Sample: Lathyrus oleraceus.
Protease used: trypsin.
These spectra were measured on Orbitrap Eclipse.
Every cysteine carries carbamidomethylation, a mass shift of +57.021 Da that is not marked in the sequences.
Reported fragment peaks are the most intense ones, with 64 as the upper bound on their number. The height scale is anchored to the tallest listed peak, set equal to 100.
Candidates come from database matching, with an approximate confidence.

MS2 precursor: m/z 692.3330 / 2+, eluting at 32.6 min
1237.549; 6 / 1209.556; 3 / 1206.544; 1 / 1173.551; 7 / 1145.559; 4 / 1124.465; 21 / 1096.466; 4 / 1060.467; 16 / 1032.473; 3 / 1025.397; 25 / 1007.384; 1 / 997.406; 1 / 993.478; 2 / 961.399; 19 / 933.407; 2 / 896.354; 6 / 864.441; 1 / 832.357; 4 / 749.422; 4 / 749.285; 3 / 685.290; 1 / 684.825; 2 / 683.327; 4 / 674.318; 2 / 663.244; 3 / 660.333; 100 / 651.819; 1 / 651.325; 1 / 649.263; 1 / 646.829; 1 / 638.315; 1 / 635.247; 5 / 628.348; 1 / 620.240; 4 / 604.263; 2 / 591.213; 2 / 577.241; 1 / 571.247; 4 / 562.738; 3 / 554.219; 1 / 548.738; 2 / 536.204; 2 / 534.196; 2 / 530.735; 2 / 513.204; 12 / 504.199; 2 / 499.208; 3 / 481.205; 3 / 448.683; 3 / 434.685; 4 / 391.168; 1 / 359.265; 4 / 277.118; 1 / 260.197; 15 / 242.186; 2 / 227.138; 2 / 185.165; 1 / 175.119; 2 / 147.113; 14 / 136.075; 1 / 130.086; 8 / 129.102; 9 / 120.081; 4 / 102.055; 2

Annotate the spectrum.
- 660.333: p-CH4SO 2+
- 1025.397: b9
- 1124.465: b10
- 961.399: b9-CH4SO
- 1060.467: b10-CH4SO
- 260.197: y2
- 147.113: y1
- 513.204: b9 2+
- 129.102: y1-H2O
- 130.086: y1-NH3
- 1173.551: b11-CH4SO
- 1237.549: b11
- 896.354: b8
- 635.247: b5
- 359.265: y3
- 571.247: b5-CH4SO
- 683.327: p-H2O 2+
- 1096.466: a10
- 749.422: y7
- 832.357: b8-CH4SO
- 120.081: imm F
- 448.683: b8 2+
- 562.738: b10 2+
- 749.285: b7
- 1209.556: a11
- 504.199: b9-H2O 2+
- 242.186: y2-H2O
- 993.478: y9
- 102.055: imm E
- 391.168: b3
- 864.441: y8
- 685.290: b7-CH4SO
- 554.219: b10-NH3 2+
- 1007.384: b9-H2O
- 997.406: a9

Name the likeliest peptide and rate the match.
SM(+15.99)REDGGFEVIK, probability 0.99

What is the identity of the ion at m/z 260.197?
For m/z 260.197, the assignment is y2: the last 2 residues (IK), charge 1+.